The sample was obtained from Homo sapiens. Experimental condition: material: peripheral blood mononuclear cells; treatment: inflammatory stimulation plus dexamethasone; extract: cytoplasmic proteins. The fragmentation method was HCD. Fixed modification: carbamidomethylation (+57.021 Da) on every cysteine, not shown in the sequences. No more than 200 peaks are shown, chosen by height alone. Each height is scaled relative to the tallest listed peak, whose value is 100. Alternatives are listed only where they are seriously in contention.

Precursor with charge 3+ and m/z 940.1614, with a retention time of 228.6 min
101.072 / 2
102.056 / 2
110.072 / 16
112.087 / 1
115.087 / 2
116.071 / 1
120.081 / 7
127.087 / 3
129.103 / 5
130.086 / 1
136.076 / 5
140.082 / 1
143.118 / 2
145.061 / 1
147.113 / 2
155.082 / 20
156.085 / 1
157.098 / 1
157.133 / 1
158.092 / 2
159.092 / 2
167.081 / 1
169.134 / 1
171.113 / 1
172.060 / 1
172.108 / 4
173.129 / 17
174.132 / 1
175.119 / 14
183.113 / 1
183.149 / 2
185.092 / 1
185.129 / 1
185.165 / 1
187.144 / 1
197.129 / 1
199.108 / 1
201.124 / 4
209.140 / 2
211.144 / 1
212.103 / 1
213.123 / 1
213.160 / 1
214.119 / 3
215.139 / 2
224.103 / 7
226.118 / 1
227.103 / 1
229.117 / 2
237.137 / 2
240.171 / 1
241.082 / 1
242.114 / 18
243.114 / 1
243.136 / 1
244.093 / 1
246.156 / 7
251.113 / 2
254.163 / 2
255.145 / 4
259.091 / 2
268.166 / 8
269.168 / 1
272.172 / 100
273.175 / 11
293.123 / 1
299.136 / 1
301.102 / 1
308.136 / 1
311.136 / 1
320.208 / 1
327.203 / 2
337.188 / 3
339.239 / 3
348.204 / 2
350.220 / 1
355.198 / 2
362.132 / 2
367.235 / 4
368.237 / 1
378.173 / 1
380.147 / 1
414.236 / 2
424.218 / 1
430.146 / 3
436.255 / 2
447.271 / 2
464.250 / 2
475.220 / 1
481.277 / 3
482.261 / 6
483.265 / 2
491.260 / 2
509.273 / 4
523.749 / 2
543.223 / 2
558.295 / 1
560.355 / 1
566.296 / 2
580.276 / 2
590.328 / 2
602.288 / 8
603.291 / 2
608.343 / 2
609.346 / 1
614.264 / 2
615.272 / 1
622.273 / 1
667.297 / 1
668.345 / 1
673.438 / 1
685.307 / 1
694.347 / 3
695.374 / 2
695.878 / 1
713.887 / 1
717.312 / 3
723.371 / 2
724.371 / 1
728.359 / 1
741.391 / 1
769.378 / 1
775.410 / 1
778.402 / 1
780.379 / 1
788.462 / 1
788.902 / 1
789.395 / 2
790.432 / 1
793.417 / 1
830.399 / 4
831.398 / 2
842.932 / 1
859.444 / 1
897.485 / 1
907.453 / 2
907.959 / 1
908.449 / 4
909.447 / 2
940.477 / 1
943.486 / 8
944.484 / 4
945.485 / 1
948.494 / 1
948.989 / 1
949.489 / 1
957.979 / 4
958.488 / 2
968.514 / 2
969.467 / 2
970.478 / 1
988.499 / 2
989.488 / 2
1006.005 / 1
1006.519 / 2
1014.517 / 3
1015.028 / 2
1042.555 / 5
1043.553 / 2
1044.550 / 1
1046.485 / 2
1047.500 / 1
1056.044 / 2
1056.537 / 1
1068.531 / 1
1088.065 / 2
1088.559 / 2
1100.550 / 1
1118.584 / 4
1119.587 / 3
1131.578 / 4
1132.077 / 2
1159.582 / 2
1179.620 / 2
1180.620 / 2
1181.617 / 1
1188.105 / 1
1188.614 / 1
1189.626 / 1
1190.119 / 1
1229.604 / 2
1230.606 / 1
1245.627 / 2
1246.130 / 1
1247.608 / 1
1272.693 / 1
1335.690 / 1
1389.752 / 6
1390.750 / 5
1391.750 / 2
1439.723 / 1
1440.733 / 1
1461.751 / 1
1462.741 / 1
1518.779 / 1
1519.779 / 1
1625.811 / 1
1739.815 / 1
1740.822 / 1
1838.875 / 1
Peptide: SLPGSPGLVDYTLEPLHVLLDSQDPR (good, 90%)
Precursor mass error: +2.7 ppm | Cleavages seen: 14 of 25 | Source protein: Perforin-1 (PRF1, P14222) | Location: 331-356 | Taxon: Homo sapiens | Precursor neutral mass: 2817.462 Da | Stretches of unproven order: S1-L2, P3-G4, S5-V9, Y11-L13, P15-L16, S22-D24
Ion assignments:
mz,ion
101.072,imm Q
102.056,imm E
110.072,imm H
112.087,imm R-17
127.087,internal-PG-28
136.076,imm Y
143.118,internal-GL-28
145.061,internal-GS
155.082,internal-PG
156.085,internal-PG iso1
157.098,internal-SP-28
158.092,y1-17
167.081,internal-SP-18
171.113,internal-GL
173.129,a2
174.132,a2 iso1
175.119,y1
183.113,b2-18
183.149,internal-LP-28
185.092,internal-SP
185.165,internal-LV-28
187.144,internal-TL-28
197.129,internal-TL-18
199.108,internal-EP-28
201.124,b2
209.140,internal-HV-28
211.144,internal-LP
213.160,internal-LV
215.139,internal-TL
224.103,internal-PGS-18
227.103,internal-EP
229.117,internal-LD
237.137,internal-HV
242.114,internal-PGS
243.114,internal-PGS iso1
243.136,internal-LE
244.093,internal-QD
254.163,y2-18
255.145,y2-17
268.166,internal-LPG
269.168,internal-LPG iso1
272.172,y2
273.175,y2 iso1
299.136,internal-GSPG
327.203,a4
337.188,b4-18
348.204,internal-PLH
350.220,internal-LHV
355.198,b4
362.132,internal-DYT-18
367.235,internal-PGLV
368.237,internal-PGLV iso1
380.147,internal-DYT
424.218,b5-18
447.271,internal-PLHV
482.261,internal-PGLVD
483.265,internal-PGLVD iso1
509.273,internal-PGSPGL
560.355,internal-PLHVL
602.288,y5
603.291,y5 iso1
673.438,internal-PLHVLL
695.374,y12^2
695.878,y12^2 iso1
717.312,y6
830.399,y7
831.398,y7 iso1
943.486,y8
944.484,y8 iso1
945.485,y8 iso2
948.494,y16^2
948.989,y16^2 iso1
949.489,y16^2 iso2
1006.005,y17^2
1042.555,y9
1043.553,y9 iso1
1044.550,y9 iso2
1068.531,b11-18
1131.578,y20-18^2
1132.077,y20-18^2 iso1
1179.620,y10
1180.620,y10 iso1
1181.617,y10 iso2
1389.752,y12
1390.750,y12 iso1
1391.750,y12 iso2
1518.779,y13
1519.779,y13 iso1